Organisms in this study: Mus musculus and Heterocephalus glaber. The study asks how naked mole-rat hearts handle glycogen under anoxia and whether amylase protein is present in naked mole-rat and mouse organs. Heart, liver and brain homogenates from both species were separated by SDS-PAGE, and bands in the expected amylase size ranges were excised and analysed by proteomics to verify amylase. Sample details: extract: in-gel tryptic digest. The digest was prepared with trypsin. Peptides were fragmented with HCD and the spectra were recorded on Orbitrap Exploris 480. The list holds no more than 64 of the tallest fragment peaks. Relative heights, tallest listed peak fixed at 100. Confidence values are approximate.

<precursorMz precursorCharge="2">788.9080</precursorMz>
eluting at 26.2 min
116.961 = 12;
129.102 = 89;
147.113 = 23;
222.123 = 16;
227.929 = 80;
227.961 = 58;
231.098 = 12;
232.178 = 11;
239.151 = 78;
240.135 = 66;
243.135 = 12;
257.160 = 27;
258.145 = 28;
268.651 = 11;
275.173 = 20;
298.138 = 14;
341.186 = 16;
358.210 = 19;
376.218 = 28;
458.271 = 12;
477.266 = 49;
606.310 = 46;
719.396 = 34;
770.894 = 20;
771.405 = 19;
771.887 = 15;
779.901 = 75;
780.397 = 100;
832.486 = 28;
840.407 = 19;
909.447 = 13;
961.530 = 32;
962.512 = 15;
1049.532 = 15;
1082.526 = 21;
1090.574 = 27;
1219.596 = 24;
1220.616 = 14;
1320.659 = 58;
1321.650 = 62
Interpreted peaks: y1 147.113 | y2 275.173 | y3 376.218 | y4 477.266 | y5 606.310 | y6 719.396 | y7 832.486 | y8 961.530 | y9 1090.574 | y10 1219.596 | y11 1320.659 | b2 257.160 | b3 358.210 | y1-18 129.102 | y2-17 258.145 | b2-18 239.151 | b2-17 240.135 | b3-17 341.186 | b7-18 840.407 | b9-18 1082.526 | precursor-18(2+) 779.901 | precursor-17(2+) 780.397 | TE internal 231.098 | EL internal 243.135
Top candidate: QKTEEELLETTQK 0.99
Molecular formula: C66H113N17O27
Calculated mass: 1575.7992 Da
Intensity explained: 71%
Cleavages seen: 11 of 12
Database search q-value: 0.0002
Observed mass: 1575.801 Da
Order not shown by the fragments: Q1-K2